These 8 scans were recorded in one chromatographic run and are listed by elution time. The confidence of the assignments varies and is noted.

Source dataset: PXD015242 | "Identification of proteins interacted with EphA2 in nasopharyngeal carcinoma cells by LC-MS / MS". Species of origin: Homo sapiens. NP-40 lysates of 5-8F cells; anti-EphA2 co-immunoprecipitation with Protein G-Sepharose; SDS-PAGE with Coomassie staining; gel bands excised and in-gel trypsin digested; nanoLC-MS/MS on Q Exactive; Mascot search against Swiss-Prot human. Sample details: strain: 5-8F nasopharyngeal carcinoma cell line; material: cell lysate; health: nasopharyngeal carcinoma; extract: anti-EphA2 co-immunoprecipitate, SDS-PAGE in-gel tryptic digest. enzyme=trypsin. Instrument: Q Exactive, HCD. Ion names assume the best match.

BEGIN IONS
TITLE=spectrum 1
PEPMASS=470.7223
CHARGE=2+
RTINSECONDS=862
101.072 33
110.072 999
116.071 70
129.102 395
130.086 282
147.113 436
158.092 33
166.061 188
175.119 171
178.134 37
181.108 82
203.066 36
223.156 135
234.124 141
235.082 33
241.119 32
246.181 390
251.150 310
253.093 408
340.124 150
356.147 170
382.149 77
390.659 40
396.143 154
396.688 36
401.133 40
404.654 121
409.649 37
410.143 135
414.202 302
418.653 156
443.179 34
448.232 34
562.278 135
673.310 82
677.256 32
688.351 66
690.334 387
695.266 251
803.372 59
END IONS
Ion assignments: 110.072: imm. H, 129.102: y1-H2O, 130.086: y1-NH3, 147.113: y1, 203.066: internal DS, 235.082: b2-H2O, 241.119: internal PE[+14.0157], 246.181: y2, 253.093: b2, 340.124: b3, 356.147: internal PE[+14.0157]D, 443.179: internal DSPE[+14.0157], 677.256: b6-H2O, 688.351: y6, 695.266: b6, 803.372: y7
Potential peptides:
1. HDSPE[+14.0157]DVK: 65%
2. HDSPED[+14.0157]VK: 20%
Taxon: Homo sapiens

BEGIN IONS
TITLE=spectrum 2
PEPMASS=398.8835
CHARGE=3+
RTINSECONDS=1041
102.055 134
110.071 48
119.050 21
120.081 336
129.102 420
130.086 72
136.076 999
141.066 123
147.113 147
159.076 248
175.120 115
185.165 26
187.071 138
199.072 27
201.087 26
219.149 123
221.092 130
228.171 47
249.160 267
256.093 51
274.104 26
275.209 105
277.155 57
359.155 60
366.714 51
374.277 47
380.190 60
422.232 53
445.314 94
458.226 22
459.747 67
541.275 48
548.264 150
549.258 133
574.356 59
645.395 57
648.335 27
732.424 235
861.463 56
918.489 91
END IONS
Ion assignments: no assignments
Potential peptides: no reliable match

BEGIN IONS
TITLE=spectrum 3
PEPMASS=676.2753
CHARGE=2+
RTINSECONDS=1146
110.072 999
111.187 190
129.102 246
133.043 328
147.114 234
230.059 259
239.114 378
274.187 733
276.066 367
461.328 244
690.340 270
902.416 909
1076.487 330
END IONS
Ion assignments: 133.043: a1, 274.187: y2, 276.066: b2, 690.340: y6, 902.416: y8, 1076.487: y10
Potential peptides:
1. C[+57.0215]DSSPDSAE[+14.0157]DVR: 30%
2. C[+57.0215]DSSPDSAED[+14.0157]VR: 10%

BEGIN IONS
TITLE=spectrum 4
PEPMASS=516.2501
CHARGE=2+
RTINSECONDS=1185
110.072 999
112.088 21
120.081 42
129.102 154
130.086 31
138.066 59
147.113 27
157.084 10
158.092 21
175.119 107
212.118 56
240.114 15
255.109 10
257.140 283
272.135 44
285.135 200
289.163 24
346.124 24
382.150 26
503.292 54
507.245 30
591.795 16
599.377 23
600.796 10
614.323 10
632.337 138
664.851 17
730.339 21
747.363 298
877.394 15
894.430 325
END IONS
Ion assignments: 110.072: imm. H, 112.088: imm. R-NH3, 120.081: imm. F, 158.092: y1-NH3, 175.119: y1, 257.140: a2, 272.135: y2-NH3, 285.135: b2, 289.163: y2, 382.150: b3-H2O, 507.245: precursor-H2O 2+, 614.323: y5-H2O, 632.337: y5, 730.339: y6-NH3, 747.363: y6, 894.430: y7
Potential peptides:
1. HFDE[+14.0157]TVNR: 45%

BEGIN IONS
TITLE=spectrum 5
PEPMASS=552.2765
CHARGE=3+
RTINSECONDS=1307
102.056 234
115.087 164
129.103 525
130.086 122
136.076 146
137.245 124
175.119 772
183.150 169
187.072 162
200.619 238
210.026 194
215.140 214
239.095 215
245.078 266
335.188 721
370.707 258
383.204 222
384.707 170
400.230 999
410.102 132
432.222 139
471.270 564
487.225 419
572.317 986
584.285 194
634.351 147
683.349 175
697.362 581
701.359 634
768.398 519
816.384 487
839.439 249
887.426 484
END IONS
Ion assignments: 175.119: y1, 187.072: internal AD, 200.619: y3 2+, 383.204: y3-NH3, 384.707: b7 2+, 400.230: y3, 471.270: y4, 487.225: b4, 584.285: b5, 683.349: y6-H2O, 697.362: b6, 701.359: y6, 768.398: b7, 816.384: y7, 839.439: b8, 887.426: y8
Potential peptides:
1. SQRDPLAADE[+14.0157]SAPQR: 25%

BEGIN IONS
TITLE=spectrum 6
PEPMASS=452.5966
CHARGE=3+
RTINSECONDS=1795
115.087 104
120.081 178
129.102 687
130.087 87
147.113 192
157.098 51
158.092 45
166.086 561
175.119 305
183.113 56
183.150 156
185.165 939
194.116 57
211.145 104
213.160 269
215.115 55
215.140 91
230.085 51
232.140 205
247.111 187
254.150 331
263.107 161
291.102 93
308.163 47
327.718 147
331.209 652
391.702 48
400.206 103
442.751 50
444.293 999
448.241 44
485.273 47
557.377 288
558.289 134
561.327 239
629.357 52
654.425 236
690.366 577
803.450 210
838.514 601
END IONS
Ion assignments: 129.102: internal VG-CO, 157.098: internal VG, 158.092: y1-NH3, 175.119: y1, 183.113: b2-CH4SO, 183.150: internal PL-CO, 185.165: internal LV-CO, 211.145: internal PL, 213.160: internal LV, 215.115: y2-NH3, 232.140: y2, 247.111: b2, 263.107: internal M[+15.9949]E[+14.0157]-CO, 291.102: internal M[+15.9949]E[+14.0157], 308.163: b5 2+, 327.718: y6 2+, 331.209: y3, 400.206: b7 2+, 444.293: y4, 557.377: y5, 654.425: y6, 838.514: y8
Potential peptides:
1. VM[+15.9949]E[+14.0157]KPSPLLVGR: 85%
Modified residues: oxidation on M2 and methylation on E3 | Calculated monoisotopic mass: 1354.7643 Da | Explained intensity: 68% | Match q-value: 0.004

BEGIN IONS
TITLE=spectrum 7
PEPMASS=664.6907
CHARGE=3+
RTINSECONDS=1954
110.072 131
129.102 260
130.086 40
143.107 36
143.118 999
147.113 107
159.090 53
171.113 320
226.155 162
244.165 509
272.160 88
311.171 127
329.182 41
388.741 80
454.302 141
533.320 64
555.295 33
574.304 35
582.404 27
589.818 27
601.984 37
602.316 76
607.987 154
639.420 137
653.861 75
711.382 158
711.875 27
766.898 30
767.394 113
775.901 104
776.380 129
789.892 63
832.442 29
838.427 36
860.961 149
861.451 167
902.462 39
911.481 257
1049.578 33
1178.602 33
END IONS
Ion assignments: 110.072: imm. H, 129.102: y1-H2O, 130.086: y1-NH3, 143.118: a2, 147.113: y1, 159.090: imm. W, 171.113: b2, 226.155: y2-H2O, 244.165: y2, 272.160: b3, 311.171: b4-H2O, 329.182: b4, 388.741: y7 2+, 454.302: y4, 574.304: y15 3+, 582.404: y5, 589.818: y10 2+, 607.987: y16 3+, 639.420: y6, 653.861: y11 2+, 711.382: y12 2+, 832.442: y14 2+, 860.961: y15 2+, 902.462: y16-H2O 2+, 911.481: y16 2+, 1049.578: y9
Potential peptides:
1. GITGVE[+14.0157]DKESWHGKPLPK: 55%

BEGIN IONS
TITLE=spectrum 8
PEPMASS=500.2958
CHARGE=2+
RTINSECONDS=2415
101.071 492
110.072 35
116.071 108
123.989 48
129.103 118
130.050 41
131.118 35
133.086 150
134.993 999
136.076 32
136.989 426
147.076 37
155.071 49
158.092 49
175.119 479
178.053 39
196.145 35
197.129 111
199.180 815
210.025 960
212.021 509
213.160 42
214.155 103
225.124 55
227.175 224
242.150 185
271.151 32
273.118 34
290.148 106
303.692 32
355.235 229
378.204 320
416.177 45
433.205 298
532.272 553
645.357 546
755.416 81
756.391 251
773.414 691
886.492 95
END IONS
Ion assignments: 101.071: imm. Q, 158.092: y1-NH3, 175.119: y1, 199.180: a2, 213.160: internal LV, 214.155: internal LQ-CO, 227.175: b2, 242.150: internal LQ, 273.118: y2-NH3, 290.148: y2, 355.235: b3, 378.204: y6-H2O 2+, 416.177: y3-NH3, 433.205: y3, 532.272: y4, 645.357: y5, 756.391: y6-NH3, 773.414: y6, 886.492: y7
Potential peptides:
1. LLQLVE[+14.0157]DR: 90%
Modified residues: methylation on E6 | Calculated monoisotopic mass: 998.5760 Da | Explained intensity: 59% | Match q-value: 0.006 | Taxon: Homo sapiens